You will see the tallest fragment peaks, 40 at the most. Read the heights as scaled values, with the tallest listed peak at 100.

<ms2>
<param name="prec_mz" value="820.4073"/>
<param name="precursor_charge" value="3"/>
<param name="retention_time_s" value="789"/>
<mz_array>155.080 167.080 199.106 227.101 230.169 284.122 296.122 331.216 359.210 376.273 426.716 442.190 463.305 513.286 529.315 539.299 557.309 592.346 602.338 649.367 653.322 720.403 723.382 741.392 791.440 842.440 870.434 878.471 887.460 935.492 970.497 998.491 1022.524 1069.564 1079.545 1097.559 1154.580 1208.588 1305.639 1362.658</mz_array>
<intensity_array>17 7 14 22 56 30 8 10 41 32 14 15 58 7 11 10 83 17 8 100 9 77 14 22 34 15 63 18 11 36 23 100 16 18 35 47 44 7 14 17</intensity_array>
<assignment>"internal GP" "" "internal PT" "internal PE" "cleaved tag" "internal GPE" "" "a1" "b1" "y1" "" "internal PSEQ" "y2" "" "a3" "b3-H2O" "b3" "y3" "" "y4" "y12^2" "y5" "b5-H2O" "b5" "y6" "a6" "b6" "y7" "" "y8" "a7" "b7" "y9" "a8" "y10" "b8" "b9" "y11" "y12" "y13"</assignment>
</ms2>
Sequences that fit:
* [+229.1629]-EPTPSEQVGPEGSGSAAGESK[+229.1629] [0.99]
Mods: a TMT 6/10/11-plex tag on the N-terminus and a TMT 6/10/11-plex tag on K21 | Chemical formula: C97[13C]8H169N25[15N]2O40 | Theoretical neutral mass: 2458.2229 Da | Precursor error: -9.3 ppm | Intensity explained: 95% | Backbone bonds with an ion: 18 of 20 | Observed mass: 2458.200 Da | Stretches of unproven order: P2-T3, P4-S5

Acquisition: Proteins were subjected to digestion with trypsin. Fragmentation | HCD.